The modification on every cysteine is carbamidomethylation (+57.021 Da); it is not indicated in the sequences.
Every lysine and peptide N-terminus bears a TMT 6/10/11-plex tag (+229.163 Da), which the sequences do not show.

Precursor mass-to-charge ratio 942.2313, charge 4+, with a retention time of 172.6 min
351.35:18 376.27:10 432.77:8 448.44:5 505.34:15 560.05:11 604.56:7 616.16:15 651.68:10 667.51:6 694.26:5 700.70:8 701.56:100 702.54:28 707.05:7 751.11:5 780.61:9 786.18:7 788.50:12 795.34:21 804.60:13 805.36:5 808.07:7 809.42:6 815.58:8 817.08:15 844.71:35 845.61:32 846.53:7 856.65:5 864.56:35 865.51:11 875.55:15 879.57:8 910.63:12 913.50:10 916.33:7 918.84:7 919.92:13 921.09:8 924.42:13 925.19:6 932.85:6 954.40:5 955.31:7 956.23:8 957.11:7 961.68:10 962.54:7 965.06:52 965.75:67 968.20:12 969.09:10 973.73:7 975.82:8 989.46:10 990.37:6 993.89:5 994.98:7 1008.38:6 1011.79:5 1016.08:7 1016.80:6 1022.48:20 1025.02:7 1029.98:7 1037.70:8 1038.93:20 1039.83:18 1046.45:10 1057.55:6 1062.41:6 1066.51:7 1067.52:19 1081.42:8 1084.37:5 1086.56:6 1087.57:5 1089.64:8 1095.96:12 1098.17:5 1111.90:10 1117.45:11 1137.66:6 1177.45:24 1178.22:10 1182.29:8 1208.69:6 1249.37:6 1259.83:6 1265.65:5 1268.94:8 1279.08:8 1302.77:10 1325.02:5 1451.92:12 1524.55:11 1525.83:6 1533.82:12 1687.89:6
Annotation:
351.35	y4++
376.27	y1
432.77	y5++
448.44	b2
505.34	y2
560.05	b9++
604.56	y3
701.56	y4
702.54	y4 iso1
707.05	y10++
788.50	y11++
804.60	b6
817.08	y12++
844.71	b15++
864.56	y5
865.51	y5 iso1
875.55	b7
965.75	b17++
975.82	y15++
1067.52	b19++
1182.29	y19++
1208.69	y8
1302.77	b11
1451.92	b26++
1524.55	b27-H2O++
Candidates, best first: {"AFAGDIAN(+0.98)QLATDAVQIFGGYGFNTEYPVEK": "tentative", "AFAGDIANQ(+0.98)LATDAVQIFGGYGFNTEYPVEK": "speculative"}
The fragments leave the site open.
From protein: Medium-chain specific acyl-CoA dehydrogenase, mitochondrial (Acadm, P45952)
Precursor neutral mass: 3764.896 Da

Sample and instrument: Sampled organism(s): Mus musculus. The enzyme used for digestion was trypsin. Fragmentation method: CID. Fragment m/z values are accurate only to about 0.5.